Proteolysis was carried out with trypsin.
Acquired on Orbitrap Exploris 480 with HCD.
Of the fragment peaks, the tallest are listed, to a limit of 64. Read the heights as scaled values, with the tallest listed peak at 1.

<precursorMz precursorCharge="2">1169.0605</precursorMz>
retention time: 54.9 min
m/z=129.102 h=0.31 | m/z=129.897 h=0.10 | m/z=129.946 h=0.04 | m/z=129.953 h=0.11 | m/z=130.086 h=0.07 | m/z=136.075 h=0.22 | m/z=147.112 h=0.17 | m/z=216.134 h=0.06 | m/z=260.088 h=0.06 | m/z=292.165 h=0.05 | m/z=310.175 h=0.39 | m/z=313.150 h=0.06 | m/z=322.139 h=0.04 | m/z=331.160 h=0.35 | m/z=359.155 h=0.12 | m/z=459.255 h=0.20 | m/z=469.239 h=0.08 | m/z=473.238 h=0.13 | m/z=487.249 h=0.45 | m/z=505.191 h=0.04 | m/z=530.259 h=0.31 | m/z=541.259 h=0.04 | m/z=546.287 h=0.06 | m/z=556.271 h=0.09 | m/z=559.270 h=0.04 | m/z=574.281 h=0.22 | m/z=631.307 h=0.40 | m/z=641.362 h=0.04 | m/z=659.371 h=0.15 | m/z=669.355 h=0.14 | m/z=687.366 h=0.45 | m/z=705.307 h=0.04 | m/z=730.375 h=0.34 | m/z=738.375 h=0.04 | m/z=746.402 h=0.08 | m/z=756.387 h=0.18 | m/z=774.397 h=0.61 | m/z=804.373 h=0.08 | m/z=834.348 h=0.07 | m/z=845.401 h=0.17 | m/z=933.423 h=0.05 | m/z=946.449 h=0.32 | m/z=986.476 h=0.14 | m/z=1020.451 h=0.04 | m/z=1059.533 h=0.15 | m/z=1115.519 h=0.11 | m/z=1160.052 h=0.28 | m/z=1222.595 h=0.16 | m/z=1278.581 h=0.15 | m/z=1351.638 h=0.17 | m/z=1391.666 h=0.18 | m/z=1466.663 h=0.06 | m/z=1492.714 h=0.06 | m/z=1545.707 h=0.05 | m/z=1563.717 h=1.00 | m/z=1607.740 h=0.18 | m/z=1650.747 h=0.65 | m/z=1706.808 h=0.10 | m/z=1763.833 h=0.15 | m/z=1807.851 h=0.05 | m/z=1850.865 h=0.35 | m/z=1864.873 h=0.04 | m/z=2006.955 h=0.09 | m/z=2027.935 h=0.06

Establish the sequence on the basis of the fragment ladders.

With m/z 1169.0605 and charge 2+, the precursor has a neutral mass of 2336.106 Da.

Here is the y series, read from the C-terminus and starting from water plus a proton (19.018):
y1 147.112: +128.094 = K
y2 310.175: +163.063 = Y
y3 473.238: +163.063 = Y
y4 530.259: +57.021 = G
y5 631.307: +101.048 = T
y6 730.375: +99.068 = V
y7 845.401: +115.026 = D
y8 946.449: +101.048 = T
y9 1059.533: +113.084 = L/I
y10 1222.595: +163.062 = Y
y11 1351.638: +129.043 = E
y12 1466.663: +115.025 = D
y13 1563.717: +97.054 = P
y14 1650.747: +87.030 = S
y15 1763.833: +113.086 = L/I
y16 1850.865: +87.032 = S
y(n) 2006.955: +156.090 = a mass that would fit R, or G + V
From: last y ion; to: whole peptide (MH+); difference: 330.16 = residues not identified by this step

b ladder from the N-terminus, baseline proton = 1.007:
b2 216.134: +215.127 = a mass that would fit K + S
b3 331.160: +115.026 = D
b(n) 487.249: +156.089 = a mass that would fit R, or G + V
b(n) 574.281: +87.032 = S
b(n) 687.366: +113.085 = L/I
b(n) 774.397: +87.031 = S
b(n) 986.476: +212.079 = a mass that would fit D + P
b(n) 1115.519: +129.043 = E
b(n) 1278.581: +163.062 = Y
b(n) 1391.666: +113.085 = L/I
b(n) 1492.714: +101.048 = T
b(n) 1607.740: +115.026 = D
b(n) 1706.808: +99.068 = V
b(n) 1807.851: +101.043 = T
b(n) 1864.873: +57.022 = G
b(n) 2027.935: +163.062 = Y
MH+ minus water minus the last b ion: 291.17 = a mass that would fit K + Y

Together the steps give (215.127 Da)D(156.089 Da)SLSPDEYLTDVTGYYK, with each open stretch written as its mass. L is written for L/I.

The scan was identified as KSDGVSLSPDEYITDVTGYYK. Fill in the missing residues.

KS accounts for the 215.127 gap (calc. 215.127).
GV accounts for the 156.089 gap (calc. 156.090).
Whole peptide: calculated 2336.106 Da, measured 2336.106.

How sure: 99%
Fragment ions: 129.102 is y1-H2O; 130.086 is y1-NH3; 136.075 is imm(Y); 147.112 is y1; 216.134 is b2; 260.088 is internal-SDG; 292.165 is y2-H2O; 310.175 is y2; 313.150 is b3-H2O; 322.139 is internal-TGY; 331.160 is b3; 359.155 is internal-SDGV; 459.255 is a5; 469.239 is b5-H2O; 473.238 is y3; 487.249 is b5; 505.191 is internal-PDEY; 530.259 is y4; 546.287 is a6; 556.271 is b6-H2O; 574.281 is b6; 631.307 is y5; 659.371 is a7; 669.355 is b7-H2O; 687.366 is b7; 730.375 is y6; 746.402 is a8; 756.387 is b8-H2O; 774.397 is b8; 804.373 is b15 2+; 845.401 is y7; 946.449 is y8; 986.476 is b10; 1059.533 is y9; 1115.519 is b11; 1160.052 is precursor-H2O 2+; 1222.595 is y10; 1278.581 is b12; 1351.638 is y11; 1391.666 is b13; 1466.663 is y12; 1492.714 is b14; 1545.707 is y13-H2O; 1563.717 is y13; 1607.740 is b15; 1650.747 is y14; 1706.808 is b16; 1763.833 is y15; 1807.851 is b17; 1850.865 is y16; 1864.873 is b18; 2006.955 is y18; 2027.935 is b19